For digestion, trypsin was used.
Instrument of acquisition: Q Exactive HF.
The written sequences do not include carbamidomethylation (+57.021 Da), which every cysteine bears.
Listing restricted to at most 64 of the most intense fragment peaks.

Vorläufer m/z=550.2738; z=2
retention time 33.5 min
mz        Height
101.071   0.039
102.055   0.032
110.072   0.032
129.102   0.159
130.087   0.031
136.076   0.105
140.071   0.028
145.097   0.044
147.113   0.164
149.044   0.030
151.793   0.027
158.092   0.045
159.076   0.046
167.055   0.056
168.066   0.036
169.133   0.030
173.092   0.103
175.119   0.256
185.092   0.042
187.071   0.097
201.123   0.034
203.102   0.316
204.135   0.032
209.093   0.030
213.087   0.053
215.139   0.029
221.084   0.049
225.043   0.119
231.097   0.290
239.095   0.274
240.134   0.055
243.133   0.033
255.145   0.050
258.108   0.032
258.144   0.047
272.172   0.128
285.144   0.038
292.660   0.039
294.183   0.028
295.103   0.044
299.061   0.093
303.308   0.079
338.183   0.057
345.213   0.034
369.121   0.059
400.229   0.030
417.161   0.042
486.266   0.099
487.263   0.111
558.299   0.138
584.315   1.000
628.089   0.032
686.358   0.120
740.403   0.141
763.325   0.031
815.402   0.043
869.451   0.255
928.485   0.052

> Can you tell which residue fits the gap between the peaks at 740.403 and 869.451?
The residue mass of glutamate (E) is 129.043, which matches the gap of 129.048.

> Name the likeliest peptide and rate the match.
  TEEGVPSQPR [firm, 99%]

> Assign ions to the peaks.
y5: 584.315
a2: 203.102
b2: 231.097
y1: 175.119
y8: 869.451
y7: 740.403
y2: 272.172
y4: 487.263
internal EG: 187.071
b2-H2O: 213.087
y2-NH3: 255.145
internal EG-CO: 159.076
y1-NH3: 158.092
b4: 417.161
internal PS: 185.092
Imm-Q: 101.071
y5^2+: 292.660
Imm-E: 102.055
y3: 400.229

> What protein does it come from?
Phosphatidylinositol phosphatase PTPRQ (Ptprq, A0A2B4RK02), residues 451 to 460.